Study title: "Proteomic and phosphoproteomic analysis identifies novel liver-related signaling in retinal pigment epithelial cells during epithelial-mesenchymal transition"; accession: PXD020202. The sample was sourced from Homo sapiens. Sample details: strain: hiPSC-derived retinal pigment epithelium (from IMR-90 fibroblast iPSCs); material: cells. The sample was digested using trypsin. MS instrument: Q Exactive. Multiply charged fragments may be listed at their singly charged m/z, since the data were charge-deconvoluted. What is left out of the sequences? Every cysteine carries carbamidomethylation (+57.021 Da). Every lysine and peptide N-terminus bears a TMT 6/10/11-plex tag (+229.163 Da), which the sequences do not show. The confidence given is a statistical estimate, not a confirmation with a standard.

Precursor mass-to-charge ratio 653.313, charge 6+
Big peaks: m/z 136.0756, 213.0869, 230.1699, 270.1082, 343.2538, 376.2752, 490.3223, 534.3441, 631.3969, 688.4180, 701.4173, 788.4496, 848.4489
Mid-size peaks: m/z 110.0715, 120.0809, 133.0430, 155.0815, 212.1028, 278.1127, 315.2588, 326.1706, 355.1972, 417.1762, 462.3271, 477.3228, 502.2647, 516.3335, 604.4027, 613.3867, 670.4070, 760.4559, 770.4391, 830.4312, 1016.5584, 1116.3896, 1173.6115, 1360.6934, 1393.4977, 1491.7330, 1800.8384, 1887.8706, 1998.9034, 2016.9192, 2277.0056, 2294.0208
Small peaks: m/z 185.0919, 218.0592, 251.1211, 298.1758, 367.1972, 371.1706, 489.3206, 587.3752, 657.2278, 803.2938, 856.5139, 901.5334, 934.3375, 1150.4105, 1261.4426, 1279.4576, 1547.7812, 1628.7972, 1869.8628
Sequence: LFPNSLDQTDMHGDSEYNIMFGPDICGPGTK
How sure: almost certain, 99%
Modifications: only the fixed ones
Formula: C165[13C]8H262N40[15N]2O55S3
Monoisotopic mass: 3913.8367 Da
Intensity explained: 91%
Cleavages seen: 21 of 30
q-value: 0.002
From protein: Calreticulin (CALR, P27797)
Position in protein: 112-142
Organism: Homo sapiens
Measured neutral mass: 3913.834 Da
Ion assignments: {"imm H": 110.0715, "imm F": 120.0809, "imm C(cam)": 133.0430, "imm Y": 136.0756, "GP internal": 155.0815, "PD-CO internal": 185.0919, "PN internal": 212.1028, "PD internal": 213.0869, "CG internal": 218.0592, "intact tag": 230.1699, "GPD internal": 270.1082, "YN internal": 278.1127, "a1": 315.2588, "PDI internal": 326.1706, "b1": 343.2538, "y1": 376.2752, "FGPD internal": 417.1762, "a2": 462.3271, "y2": 477.3228, "b2": 490.3223, "y3-H2O": 516.3335, "y3": 534.3441, "b3": 587.3752, "y4-H2O": 613.3867, "y4": 631.3969, "y5-H2O": 670.4070, "y5": 688.4180, "b4": 701.4173, "a5": 760.4559, "b5-H2O": 770.4391, "b5": 788.4496, "y6-H2O": 830.4312, "y6": 848.4489, "b6": 901.5334, "b7": 1016.5584, "y9": 1173.6115, "b10": 1360.6934, "b11": 1491.7330, "b12": 1628.7972, "b14": 1800.8384, "b15-H2O": 1869.8628, "b15": 1887.8706, "b16-H2O": 1998.9034, "b16": 2016.9192, "b18-NH3": 2277.0056, "b18": 2294.0208}